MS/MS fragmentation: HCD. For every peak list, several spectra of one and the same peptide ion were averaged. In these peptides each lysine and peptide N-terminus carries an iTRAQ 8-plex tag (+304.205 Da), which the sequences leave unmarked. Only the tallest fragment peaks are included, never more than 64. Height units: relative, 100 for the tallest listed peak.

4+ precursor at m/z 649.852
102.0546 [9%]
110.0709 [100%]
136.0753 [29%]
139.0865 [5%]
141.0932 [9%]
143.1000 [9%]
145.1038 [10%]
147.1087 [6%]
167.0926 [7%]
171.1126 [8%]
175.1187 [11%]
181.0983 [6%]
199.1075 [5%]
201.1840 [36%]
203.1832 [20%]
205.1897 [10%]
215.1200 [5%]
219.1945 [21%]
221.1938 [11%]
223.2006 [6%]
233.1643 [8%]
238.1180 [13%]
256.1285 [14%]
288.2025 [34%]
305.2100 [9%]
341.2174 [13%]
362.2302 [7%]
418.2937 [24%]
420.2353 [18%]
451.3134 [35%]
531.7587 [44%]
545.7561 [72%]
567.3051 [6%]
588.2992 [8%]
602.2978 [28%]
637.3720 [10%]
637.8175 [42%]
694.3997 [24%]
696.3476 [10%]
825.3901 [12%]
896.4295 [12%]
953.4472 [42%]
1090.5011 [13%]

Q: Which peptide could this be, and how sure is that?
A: DFEEAGHLAPTGLFLGGEK, firm, 99%

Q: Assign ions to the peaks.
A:
y1: 451.3134
y3: 637.3720
y4: 694.3997
b1: 420.2353
b2: 567.3051
b3: 696.3476
b4: 825.3901
b5: 896.4295
b6: 953.4472
b7: 1090.5011
b7^2+: 545.7561
b8^2+: 602.2978
b9^2+: 637.8175
int(GL): 171.1126
int(PT-H2O): 181.0983
int(PT): 199.1075
int(PTG-H2O): 238.1180
int(PTG): 256.1285
imm(E): 102.0546
imm(H): 110.0709
cleaved tag: 305.2100